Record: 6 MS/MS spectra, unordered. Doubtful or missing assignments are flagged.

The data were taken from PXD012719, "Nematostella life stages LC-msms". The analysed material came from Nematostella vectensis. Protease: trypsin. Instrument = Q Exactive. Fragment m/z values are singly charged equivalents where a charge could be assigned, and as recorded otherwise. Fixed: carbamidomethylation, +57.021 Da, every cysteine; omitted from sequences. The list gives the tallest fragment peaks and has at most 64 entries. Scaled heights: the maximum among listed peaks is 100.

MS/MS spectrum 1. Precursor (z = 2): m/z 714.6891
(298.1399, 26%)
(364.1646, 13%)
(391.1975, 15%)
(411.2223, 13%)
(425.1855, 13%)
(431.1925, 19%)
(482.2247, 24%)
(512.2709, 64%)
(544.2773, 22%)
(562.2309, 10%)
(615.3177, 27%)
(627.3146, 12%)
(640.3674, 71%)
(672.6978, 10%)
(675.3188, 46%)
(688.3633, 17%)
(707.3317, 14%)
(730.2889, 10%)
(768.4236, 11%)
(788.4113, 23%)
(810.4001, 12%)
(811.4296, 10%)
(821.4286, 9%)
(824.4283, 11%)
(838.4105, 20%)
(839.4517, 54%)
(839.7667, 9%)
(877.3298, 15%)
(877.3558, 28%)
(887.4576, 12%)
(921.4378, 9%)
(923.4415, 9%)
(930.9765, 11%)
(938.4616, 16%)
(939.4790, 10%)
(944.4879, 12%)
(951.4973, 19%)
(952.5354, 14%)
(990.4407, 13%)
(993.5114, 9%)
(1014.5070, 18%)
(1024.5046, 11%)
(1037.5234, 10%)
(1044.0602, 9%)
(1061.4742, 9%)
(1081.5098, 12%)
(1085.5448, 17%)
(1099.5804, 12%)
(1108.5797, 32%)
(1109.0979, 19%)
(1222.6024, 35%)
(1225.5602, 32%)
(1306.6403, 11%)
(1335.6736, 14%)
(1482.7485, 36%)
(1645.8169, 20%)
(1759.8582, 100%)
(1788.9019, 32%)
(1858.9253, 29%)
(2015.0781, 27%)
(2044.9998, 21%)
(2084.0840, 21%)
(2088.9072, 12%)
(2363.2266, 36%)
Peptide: no confident match

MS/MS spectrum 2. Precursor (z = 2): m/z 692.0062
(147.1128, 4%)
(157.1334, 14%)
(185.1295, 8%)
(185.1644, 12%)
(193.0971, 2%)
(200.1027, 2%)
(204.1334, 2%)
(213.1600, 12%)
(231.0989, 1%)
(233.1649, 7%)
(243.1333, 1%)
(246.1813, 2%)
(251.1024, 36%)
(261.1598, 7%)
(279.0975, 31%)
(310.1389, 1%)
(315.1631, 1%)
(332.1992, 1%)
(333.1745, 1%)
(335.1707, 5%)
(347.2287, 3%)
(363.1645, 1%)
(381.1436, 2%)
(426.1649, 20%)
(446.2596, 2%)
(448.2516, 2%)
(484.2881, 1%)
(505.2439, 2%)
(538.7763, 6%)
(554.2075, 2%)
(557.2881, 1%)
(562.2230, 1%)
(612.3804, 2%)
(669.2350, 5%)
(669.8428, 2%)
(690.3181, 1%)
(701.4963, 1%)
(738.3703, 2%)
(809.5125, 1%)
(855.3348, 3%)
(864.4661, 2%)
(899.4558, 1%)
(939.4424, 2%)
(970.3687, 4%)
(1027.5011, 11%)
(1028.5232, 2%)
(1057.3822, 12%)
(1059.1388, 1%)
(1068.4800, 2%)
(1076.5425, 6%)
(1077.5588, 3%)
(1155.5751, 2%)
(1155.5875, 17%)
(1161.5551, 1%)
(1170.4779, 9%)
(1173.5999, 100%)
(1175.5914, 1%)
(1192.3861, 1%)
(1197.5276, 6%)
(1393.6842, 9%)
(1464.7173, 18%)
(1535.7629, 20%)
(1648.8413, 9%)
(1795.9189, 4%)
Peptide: no peptide assigned

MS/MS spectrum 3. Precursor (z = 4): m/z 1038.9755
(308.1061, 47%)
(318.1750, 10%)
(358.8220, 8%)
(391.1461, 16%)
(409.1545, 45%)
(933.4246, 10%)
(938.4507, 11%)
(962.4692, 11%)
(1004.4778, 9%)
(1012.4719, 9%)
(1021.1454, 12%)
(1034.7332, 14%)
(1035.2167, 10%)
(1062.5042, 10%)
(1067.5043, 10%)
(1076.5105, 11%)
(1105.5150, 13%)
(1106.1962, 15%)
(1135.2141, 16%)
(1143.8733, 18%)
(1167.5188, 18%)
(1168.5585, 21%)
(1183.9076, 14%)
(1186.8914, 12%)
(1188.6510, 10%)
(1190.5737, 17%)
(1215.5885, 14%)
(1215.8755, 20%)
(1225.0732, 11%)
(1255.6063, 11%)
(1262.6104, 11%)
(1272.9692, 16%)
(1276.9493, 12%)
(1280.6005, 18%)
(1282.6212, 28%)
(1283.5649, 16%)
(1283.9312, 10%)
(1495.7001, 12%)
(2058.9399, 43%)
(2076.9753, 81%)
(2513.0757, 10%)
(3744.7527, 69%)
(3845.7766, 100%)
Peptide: CFTTSELMNWAHVQQQYGPELHGSALGVFDTNTDNGK
Confidence: about even, 60%
Not ruled out: none in contention
Fragment matches: 308.1061: b2, 318.1750: y3, 391.1461: b3-18, 409.1545: b3, 1034.7332: p-17^4, 1105.5150: y30^3, 1167.5188: y11, 1215.5885: y23-18^2, 1262.6104: y12-18, 1280.6005: y12, 1282.6212: y35^3, 1495.7001: y15, 3744.7527: y34, 3845.7766: y35

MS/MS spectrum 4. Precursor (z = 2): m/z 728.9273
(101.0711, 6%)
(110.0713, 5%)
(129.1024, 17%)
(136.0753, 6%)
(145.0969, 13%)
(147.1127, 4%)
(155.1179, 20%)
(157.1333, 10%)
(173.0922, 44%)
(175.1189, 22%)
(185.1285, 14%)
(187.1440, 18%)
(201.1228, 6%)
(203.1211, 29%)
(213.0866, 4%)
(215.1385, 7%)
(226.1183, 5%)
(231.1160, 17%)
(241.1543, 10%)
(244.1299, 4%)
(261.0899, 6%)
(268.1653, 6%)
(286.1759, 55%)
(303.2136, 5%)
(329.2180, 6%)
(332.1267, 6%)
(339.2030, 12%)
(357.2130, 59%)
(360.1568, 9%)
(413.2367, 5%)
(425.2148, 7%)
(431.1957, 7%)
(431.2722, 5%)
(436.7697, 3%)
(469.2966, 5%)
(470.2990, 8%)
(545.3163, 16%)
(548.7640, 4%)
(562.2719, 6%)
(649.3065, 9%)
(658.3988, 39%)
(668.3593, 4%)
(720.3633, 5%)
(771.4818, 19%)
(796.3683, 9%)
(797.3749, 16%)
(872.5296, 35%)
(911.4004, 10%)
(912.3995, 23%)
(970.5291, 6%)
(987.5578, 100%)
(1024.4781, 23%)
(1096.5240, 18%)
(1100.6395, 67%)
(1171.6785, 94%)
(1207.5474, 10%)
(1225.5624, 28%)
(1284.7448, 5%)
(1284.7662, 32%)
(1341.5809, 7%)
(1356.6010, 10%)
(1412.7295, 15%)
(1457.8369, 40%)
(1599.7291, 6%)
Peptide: not identified

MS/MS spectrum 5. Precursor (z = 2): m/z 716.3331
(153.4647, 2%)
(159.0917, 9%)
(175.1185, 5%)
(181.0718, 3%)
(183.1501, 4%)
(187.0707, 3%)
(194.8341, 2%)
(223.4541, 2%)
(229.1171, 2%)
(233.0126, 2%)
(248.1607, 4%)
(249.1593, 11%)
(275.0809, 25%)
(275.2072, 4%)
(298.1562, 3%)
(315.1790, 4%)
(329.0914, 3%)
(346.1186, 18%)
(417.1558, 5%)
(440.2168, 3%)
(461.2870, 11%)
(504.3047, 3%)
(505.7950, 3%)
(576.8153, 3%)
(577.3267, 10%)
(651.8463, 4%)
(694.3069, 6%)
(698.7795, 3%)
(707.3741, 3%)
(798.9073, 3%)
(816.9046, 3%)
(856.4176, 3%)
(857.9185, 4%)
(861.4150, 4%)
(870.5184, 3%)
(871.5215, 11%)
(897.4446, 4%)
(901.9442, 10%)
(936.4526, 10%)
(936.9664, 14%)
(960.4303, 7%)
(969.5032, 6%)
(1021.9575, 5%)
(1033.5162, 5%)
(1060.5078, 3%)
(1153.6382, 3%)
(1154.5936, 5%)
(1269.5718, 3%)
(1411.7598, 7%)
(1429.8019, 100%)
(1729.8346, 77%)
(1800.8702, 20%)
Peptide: no peptide assigned

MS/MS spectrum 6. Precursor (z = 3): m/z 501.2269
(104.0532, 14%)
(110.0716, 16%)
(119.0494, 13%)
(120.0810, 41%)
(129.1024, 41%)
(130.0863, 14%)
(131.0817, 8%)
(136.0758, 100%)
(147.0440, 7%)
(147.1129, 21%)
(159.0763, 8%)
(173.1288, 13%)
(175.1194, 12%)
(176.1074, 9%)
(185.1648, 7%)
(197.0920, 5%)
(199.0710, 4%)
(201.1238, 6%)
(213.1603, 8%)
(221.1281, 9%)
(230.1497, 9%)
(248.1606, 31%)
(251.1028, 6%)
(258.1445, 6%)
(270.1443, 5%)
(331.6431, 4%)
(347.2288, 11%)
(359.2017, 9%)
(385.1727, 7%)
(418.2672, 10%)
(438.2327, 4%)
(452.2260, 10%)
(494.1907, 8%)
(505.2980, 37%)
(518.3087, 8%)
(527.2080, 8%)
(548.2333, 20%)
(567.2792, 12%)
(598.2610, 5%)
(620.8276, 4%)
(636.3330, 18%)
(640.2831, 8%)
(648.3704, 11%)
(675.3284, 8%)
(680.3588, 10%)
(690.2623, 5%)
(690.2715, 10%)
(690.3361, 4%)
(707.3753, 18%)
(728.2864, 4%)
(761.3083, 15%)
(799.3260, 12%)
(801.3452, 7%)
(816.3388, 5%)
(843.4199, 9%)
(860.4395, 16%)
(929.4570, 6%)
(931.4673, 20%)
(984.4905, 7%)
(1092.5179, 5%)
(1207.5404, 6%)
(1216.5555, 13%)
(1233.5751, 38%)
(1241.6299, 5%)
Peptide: unassigned